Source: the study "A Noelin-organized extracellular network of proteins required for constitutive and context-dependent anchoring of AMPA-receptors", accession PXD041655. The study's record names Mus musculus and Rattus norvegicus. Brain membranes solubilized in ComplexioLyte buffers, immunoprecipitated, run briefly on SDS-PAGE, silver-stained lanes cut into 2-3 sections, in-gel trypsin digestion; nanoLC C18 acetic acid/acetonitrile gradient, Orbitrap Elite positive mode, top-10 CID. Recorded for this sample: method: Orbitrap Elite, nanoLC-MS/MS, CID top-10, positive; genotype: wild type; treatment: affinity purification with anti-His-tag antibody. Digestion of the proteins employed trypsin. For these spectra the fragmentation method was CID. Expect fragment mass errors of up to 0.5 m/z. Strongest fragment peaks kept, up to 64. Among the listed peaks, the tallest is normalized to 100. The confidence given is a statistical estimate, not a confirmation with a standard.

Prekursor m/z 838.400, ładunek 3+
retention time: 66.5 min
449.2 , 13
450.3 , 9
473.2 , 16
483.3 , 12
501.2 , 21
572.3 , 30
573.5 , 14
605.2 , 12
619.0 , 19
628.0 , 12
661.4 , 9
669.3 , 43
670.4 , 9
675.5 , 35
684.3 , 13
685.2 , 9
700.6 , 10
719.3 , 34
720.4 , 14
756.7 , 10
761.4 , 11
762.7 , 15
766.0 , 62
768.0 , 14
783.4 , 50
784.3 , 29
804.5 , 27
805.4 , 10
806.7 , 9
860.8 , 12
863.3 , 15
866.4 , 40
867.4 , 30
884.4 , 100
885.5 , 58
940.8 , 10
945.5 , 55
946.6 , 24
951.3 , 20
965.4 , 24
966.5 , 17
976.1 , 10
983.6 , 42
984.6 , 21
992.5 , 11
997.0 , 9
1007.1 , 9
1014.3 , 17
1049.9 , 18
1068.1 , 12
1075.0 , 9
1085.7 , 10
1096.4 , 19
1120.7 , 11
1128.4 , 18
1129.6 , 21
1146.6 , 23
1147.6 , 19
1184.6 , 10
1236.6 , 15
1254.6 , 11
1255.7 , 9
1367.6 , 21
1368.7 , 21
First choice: RSAGEAFIIC(+47.98)GTLYVTNGYSGGTK 0.90
PTMs: trioxidation on C10 | Monoisotopic mass: 2512.1904 Da | Matched intensity: 66% | Observed mass: 2512.178 Da | Order not fixed by the main ion series: R1-E5, C10-T12, G18-Y19, S20-K24
Ion assignments: 449.2 [y5+], 473.2 [b9++ or a5+], 483.3 [b5-H2O+], 501.2 [b5+], 572.3 [b6+], 628.0 [b12++], 669.3 [y7+], 670.4 [y7+ iso1], 675.5 [b13-H2O++], 684.3 [b13++], 719.3 [b7+], 720.4 [b7+ iso1], 766.0 [b14++], 783.4 [y8+], 784.3 [y8+ iso1], 866.4 [b16++ or y9-H2O+], 884.4 [y9+], 885.5 [y9+ iso1], 945.5 [b9+], 946.6 [b9+ iso1], 965.4 [y10-H2O+], 983.6 [y10+], 984.6 [y10+ iso1], 1007.1 [y19++], 1146.6 [y11+], 1147.6 [y11+ iso1], 1236.6 [b12-H2O+], 1254.6 [b12+], 1255.7 [b12+ iso1], 1367.6 [b13+], 1368.7 [b13+ iso1]